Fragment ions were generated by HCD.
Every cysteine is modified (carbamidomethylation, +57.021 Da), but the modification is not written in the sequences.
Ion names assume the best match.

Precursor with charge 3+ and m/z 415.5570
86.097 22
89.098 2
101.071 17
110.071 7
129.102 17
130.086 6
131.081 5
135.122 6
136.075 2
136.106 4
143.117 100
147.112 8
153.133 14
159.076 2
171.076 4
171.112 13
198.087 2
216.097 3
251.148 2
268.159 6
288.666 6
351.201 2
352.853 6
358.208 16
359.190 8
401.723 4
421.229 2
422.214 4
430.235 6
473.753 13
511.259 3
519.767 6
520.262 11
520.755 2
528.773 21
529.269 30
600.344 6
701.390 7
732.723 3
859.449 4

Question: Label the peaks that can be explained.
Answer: 147.11 (y1 +K) | 131.08 (y2²⁺ +N) | 358.21 (y3 +P) | 600.34 (y5 +NK) | 701.39 (y6 +T) | 351.20 (y6²⁺) | 401.72 (y7²⁺ +T) | 430.24 (y8²⁺ +G) | 473.75 (y9²⁺ +S) | 171.11 (b2 +GI) | 129.10 (y1-H2O) | 130.09 (y1-NH3) | 421.23 (y8-H2O²⁺) | 528.77 (y10-H2O²⁺) | 529.27 (y10-NH3²⁺) | 143.12 (a2) | 159.08 (int(GT)) | 198.09 (int(QS-H2O)) | 216.10 (int(QS)) | 86.10 (imm. L/I) | 101.07 (imm. Q)

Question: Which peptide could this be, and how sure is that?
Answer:
1. GIQSGTTNKPNK	high

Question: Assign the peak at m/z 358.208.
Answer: The ion y3 accounts for m/z 358.208: the last 3 residues (PNK), charge 1+.

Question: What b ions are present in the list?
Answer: b2.

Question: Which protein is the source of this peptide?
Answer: Filamin-A (FLNA, P21333), residues 1364 to 1375.

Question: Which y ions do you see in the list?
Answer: y1, y2, y3, y5, y6, y7, y8 and y9.